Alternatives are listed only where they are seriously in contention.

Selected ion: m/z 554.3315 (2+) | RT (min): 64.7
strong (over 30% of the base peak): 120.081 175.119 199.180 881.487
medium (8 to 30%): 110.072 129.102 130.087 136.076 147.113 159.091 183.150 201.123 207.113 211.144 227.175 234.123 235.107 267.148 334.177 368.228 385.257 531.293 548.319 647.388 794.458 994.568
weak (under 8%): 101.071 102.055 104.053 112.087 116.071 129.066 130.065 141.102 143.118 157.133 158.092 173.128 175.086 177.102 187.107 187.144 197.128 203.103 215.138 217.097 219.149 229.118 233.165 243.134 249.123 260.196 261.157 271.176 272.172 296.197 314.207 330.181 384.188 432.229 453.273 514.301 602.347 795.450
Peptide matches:
#1 ILSFVYPIR: 99%
Error: -0.3 ppm
Protein: Long-chain fatty acid transport protein 4 (Slc27a4, Q91VE0)
Location: 409-417
Taxon: Mus musculus
Neutral mass: 1106.648 Da
Order not shown by the fragments: P7-I8
Fragment ions: immonium F at 120.081 | y7 at 881.487 | a2 at 199.180 | y1 at 175.119 | y3-NH3 at 368.228 | y4 at 548.319 | immonium Y at 136.076 | y5 at 647.388 | b2 at 227.175 | SF-CO internal at 207.113 | SF internal at 235.107 | y3 at 385.257 | y6 at 794.458 | PI-CO internal at 183.150 | PI internal at 211.144 | SFV internal at 334.177 | y8 at 994.568 | y4-NH3 at 531.293 | LS internal at 201.123 | y2-NH3 at 271.176 | SF-H2O internal at 217.097 | b3-H2O at 296.197 | b3 at 314.207 | immonium R-NH3 at 112.087 | LS-CO internal at 173.128 | y1-NH3 at 158.092

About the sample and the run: Biological source: Mus musculus. Recorded for this sample: strain: C57BL/6J; material: hippocampus; time: 7 days after status epilepticus induction. Digested with trypsin. The instrument in this experiment was Q Exactive.